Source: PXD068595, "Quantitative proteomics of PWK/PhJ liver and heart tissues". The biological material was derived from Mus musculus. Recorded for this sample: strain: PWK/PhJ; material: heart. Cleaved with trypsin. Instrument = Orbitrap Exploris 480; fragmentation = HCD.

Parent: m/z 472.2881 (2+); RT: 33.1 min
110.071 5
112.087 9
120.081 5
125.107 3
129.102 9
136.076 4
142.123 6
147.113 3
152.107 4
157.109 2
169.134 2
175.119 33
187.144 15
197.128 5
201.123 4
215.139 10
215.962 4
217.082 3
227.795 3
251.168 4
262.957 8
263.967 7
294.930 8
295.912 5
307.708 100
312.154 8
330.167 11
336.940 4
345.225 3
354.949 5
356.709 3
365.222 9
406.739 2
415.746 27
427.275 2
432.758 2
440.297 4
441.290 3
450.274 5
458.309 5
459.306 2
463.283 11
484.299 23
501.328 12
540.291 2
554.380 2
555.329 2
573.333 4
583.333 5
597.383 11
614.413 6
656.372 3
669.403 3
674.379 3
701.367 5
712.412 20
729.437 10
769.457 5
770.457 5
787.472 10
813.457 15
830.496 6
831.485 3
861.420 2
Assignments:
y1+ +R	175.119
y4+ +GIR	501.328
y4++	251.168
y5+ +I	614.413
y5++	307.708
y6+ +D	729.437
y6++	365.222
y7++ +T	415.746
b2+ +LT	215.139
b3+ +D	330.167
b7+	769.457
y1-H2O+	157.109
y3-NH3+	427.275
y4-NH3+	484.299
y5-NH3+	597.383
y6-NH3+	712.412
y6-NH3++	356.709
y7-NH3+	813.457
y7-H2O++	406.739
b2-H2O+	197.128
b3-H2O+	312.154
a2+	187.144
p-H2O++	463.283
internal TD	217.082
internal IGIR	440.297
imm(R-NH3)	112.087
Top candidate: LTDIGIRR
How sure: 99%
Modifications: none
Elemental formula: C40H74N14O12
Monoisotopic mass: 942.5611 Da
Matched intensity: 69%
Backbone bonds with an ion: 5 of 7
Source protein: Long-chain specific acyl-CoA dehydrogenase, mitochondrial (Acadl, A0A0R4J083)
Residues: 44-51
Protein's organism: Mus musculus